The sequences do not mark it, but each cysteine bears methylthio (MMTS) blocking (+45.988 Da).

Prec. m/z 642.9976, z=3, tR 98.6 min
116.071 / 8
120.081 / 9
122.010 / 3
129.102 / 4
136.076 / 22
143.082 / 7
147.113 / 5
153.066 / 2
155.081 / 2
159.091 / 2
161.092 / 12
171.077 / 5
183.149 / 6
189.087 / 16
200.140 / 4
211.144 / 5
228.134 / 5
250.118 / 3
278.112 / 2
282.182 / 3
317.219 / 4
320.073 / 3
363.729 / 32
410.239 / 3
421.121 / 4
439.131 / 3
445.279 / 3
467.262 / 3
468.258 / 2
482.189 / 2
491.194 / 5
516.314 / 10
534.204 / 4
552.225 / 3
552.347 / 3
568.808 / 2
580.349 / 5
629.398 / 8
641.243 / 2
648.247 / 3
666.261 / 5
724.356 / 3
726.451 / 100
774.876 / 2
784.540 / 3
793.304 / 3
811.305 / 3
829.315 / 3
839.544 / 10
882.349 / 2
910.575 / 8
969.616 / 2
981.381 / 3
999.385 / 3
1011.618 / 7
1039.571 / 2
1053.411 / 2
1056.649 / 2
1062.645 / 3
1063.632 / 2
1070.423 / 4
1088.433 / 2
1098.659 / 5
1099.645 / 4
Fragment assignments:
147.113	y1
317.219	y3
445.279	y4
516.314	y5
629.398	y6
726.451	y7
363.729	y7^2
839.544	y8
910.575	y9
1011.618	y10
1098.659	y11
189.087	b2
439.131	b4
552.225	b5
666.261	b6
829.315	b7
1088.433	b10
129.102	y1-18
171.077	b2-18
320.073	b3-18
421.121	b4-18
534.204	b5-18
648.247	b6-18
811.305	b7-18
999.385	b9-18
1070.423	b10-18
161.092	a2
183.149	internal LP-28
200.140	internal IN-28
211.144	internal LP
228.134	internal IN
250.118	internal NY-28
278.112	internal NY
282.182	internal ALP
410.239	internal PLAQ
467.262	internal PLAQG
580.349	internal PLAQGI
136.076	Y immonium
Suggested sequence: STCTINYSTALPLAQGIK
Match confidence: 99%
Mods: only the fixed ones; Elemental formula: C83H139N21O27S2; Theoretical neutral mass: 1925.9591 Da; Protein: Alpha-aminoadipic semialdehyde dehydrogenase (Aldh7a1, Q64057); Order taken from the database: S1-T2, C3-T4, G16-I17

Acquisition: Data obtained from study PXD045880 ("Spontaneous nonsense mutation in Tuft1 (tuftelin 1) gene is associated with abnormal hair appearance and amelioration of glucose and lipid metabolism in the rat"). Organism: Rattus norvegicus. The study asks how a spontaneous nonsense mutation in the Tuft1 gene, found in the BXH6 recombinant inbred rat strain, affects glucose and lipid metabolism. Liver proteomes of four wild-type and four Tuft1 mutant BXH6 rats were compared by label-free DDA proteomics. The digest was prepared with trypsin. Acquisition details: instrument Orbitrap Exploris 480, fragmentation HCD.